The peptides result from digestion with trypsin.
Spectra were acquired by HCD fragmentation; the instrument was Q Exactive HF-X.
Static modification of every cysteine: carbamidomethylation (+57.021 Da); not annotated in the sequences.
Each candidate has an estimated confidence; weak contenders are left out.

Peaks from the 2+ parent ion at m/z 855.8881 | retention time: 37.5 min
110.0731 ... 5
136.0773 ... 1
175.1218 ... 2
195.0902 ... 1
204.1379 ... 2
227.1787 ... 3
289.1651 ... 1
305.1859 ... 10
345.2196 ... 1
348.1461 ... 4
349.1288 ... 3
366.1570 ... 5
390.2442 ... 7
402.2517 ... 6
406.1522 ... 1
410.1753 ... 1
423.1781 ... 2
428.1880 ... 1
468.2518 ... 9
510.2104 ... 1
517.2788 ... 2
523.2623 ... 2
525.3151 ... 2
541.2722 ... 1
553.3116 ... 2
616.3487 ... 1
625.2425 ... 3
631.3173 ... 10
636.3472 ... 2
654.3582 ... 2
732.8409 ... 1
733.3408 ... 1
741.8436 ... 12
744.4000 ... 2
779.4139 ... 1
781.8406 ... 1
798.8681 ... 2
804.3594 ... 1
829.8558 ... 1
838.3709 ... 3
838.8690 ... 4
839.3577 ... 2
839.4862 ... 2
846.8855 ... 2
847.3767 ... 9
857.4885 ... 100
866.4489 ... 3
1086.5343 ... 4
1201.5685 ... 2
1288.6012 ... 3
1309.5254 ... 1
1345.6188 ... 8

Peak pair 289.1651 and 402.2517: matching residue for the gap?
For a gap of 113.0866, the match is leucine or isoleucine (L/I), with residue mass 113.0841.

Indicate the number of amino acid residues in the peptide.
Its length is 15 residues.

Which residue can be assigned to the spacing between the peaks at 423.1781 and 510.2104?
The match is serine (S): gap 87.0323, residue mass 87.0320.

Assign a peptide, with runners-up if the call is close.
NNHGSDGYSYVDLNR [0.99]

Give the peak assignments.
110.0731 imm H | 136.0773 imm Y | 175.1218 y1 | 289.1651 y2 | 348.1461 b3-H2O | 349.1288 b3-NH3 | 366.1570 b3 | 402.2517 y3 | 406.1522 b4-NH3 | 423.1781 b4 | 510.2104 b5 | 517.2788 y4 | 616.3487 y5 | 625.2425 b6 | 732.8409 y13-H2O++ | 733.3408 y13-H2O++ iso1 | 741.8436 y13++ | 779.4139 y6 | 798.8681 y14++ | 846.8855 p-H2O++ | 847.3767 p-NH3++ | 866.4489 y7 | 1086.5343 y9 | 1201.5685 y10 | 1288.6012 y11 | 1309.5254 b12 | 1345.6188 y12

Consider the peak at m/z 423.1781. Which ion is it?
At m/z 423.1781: b4, corresponding to the first 4 residues (NNHG), charge 1+.

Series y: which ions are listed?
y1, y2, y3, y4, y5, y6, y7, y9, y10, y11, y12, y13 and y14.

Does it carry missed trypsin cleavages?
None were missed.

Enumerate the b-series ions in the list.
b3, b4, b5, b6 and b12.